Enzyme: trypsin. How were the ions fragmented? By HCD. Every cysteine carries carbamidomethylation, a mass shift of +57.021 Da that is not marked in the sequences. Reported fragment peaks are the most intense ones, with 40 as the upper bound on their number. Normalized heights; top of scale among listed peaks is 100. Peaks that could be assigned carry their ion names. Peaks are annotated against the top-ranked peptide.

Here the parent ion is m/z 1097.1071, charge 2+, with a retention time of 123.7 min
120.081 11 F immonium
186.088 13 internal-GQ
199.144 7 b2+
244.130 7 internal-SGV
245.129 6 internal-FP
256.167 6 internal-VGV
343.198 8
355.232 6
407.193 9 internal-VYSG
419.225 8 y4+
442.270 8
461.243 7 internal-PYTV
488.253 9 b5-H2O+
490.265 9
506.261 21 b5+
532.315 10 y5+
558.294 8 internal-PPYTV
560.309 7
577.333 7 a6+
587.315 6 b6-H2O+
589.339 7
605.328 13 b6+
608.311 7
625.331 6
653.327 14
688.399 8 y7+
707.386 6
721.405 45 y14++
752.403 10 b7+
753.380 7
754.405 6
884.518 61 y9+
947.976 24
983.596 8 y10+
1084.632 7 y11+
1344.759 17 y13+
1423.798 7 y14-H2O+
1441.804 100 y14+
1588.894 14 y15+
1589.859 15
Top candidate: VVYSGVFPPYTVPVGVLSGQK
Conf.: 0.99
Alternative assignments: n/a
Mods: none
Chemical formula: C105H161N23O28
Calculated monoisotopic mass: 2192.1881 Da
Residues the ladder does not order: Y3-G5, P9-Y10, P13-V14, G15-V16, S18-K21